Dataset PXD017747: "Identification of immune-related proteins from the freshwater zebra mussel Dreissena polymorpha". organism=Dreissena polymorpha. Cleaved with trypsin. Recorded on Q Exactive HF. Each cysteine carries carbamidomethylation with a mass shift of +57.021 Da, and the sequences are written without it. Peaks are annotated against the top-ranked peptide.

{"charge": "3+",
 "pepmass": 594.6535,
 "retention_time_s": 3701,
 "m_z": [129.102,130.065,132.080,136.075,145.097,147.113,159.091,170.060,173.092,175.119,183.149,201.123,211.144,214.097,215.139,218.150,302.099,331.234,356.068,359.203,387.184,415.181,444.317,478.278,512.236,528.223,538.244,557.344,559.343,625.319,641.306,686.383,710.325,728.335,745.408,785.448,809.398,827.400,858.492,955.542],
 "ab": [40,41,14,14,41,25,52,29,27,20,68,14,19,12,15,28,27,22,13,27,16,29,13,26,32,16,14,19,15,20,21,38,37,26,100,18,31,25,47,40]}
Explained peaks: y1 = 147.113 | y2 = 218.150 | y3 = 331.234 | y4 = 444.317 | y5 = 559.343 | y7 = 745.408 | y8 = 858.492 | y9 = 955.542 | y9^2 = 478.278 | b2 = 173.092 | b5 = 528.223 | b6 = 641.306 | b7 = 728.335 | b8 = 827.400 | y1-H2O = 129.102 | y2-NH3 = 201.123 | b7-H2O = 710.325 | b8-H2O = 809.398 | a2 = 145.097 | internal-PL-CO = 183.149 | internal-PL = 211.144 | internal-GED = 302.099 | internal-LGED = 415.181 | internal-PLGED = 512.236 | internal-PLGEDI = 625.319
Candidates:
* TAAM[+15.9949]HLSVPLGEDIIAK (confident, 99%)
Mods: oxidation on M4; Molecular formula: C78H132N20O25S; Calculated monoisotopic mass: 1780.9393 Da; Precursor error: -0.4 ppm; Backbone bonds with an ion: 12 of 16; Source protein: NTR domain-containing protein (DPMN_172131, A0A9D4E2J1); Residues whose order the peaks leave open: T1-A2, A3-H5, G11-E12